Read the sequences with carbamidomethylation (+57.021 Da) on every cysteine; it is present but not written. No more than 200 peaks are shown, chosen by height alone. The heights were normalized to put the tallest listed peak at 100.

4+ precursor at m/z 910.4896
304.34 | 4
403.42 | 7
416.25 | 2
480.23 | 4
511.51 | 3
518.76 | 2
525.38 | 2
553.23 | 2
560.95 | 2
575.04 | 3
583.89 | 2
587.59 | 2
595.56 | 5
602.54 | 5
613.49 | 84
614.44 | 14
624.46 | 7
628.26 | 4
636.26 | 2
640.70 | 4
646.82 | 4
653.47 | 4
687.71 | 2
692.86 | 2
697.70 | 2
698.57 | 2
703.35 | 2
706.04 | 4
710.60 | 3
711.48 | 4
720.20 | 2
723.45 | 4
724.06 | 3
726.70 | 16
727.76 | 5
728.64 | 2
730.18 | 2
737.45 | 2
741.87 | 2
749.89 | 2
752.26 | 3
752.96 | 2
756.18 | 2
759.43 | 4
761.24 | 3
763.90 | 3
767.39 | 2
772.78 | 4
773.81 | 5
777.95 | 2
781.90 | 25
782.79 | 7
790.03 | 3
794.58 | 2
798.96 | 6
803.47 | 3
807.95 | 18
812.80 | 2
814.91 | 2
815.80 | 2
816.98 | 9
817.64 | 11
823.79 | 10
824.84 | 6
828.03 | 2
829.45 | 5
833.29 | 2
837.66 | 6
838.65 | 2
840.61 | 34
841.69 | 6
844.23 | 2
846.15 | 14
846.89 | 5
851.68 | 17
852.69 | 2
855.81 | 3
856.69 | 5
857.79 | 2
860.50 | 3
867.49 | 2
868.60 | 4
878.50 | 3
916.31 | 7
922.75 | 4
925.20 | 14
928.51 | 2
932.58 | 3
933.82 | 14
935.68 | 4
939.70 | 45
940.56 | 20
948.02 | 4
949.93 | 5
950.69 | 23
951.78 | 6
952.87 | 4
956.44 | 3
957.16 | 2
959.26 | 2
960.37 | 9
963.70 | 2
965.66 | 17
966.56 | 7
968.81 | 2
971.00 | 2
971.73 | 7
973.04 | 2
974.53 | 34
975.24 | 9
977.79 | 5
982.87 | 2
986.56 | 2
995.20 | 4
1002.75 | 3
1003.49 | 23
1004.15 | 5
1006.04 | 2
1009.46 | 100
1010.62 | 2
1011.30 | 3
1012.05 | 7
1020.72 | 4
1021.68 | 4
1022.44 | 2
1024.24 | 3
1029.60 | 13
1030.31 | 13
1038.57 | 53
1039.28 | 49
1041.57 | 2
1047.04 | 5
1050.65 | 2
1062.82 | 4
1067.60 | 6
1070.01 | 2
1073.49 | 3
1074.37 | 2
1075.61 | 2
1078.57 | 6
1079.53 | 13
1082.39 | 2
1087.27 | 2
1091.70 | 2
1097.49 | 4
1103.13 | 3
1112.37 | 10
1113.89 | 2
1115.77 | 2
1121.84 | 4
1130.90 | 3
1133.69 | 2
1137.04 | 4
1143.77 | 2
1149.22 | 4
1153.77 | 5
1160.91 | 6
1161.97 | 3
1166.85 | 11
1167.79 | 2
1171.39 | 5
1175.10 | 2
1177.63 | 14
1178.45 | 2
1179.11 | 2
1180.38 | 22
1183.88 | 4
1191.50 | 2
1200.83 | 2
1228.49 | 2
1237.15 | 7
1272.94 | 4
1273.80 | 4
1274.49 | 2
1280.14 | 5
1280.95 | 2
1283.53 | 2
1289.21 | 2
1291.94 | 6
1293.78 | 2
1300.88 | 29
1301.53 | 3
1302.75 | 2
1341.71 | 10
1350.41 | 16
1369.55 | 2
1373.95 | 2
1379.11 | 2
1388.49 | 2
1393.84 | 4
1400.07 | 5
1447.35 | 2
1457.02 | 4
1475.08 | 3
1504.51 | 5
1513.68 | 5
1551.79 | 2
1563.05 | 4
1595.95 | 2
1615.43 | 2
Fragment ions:
mz,ion
304.34,y2 +ER
403.42,y3 +V
613.49,y5 +PI
726.70,y6 +L
840.61,y7 +N
939.70,y8 +V
1166.85,y10 +QV
1563.05,y14
846.15,y15^2 +Q
960.37,y17^2 +EV
1003.49,y18^2 +S
1039.28,y19^2 +A
816.98,b15^2
925.20,b17^2 +SE
974.53,b18^2 +V
1038.57,b19^2 +Q
1180.38,b22^2 +PSV
1300.88,b24^2 +LQ
1350.41,b25^2 +V
1020.72,y9-H2O
711.48,b7-NH3
851.68,b16-H2O^2
965.66,b18-H2O^2
1029.60,b19-H2O^2
1030.31,y19-H2O^2 or b19-NH3^2
614.44,y5 isotope
727.76,y6 isotope
841.69,y7 isotope
940.56,y8 isotope
1167.79,y10 isotope
Peptide call: VTGWGNLKETWTTSASEVQPSVLQVVNLPIVER via the M+1 peak (moderate); or VTGWGNLKETWTTSASEVQ(+0.98)PSVLQVVNLPIVER (very weak); or VTGWGN(+0.98)LKETWTTSASEVQPSVLQVVNLPIVER (very weak)
A deamidated peptide is hard to tell from a heavier isotope of the unmodified one.
Observed mass: 3637.929 Da (M+1 peak)

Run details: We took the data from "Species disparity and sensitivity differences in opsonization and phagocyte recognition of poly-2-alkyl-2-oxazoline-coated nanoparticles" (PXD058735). Digest: trypsin. Fragmentation: CID; instrument: LTQ Orbitrap. Fragment tolerance: 0.5 m/z.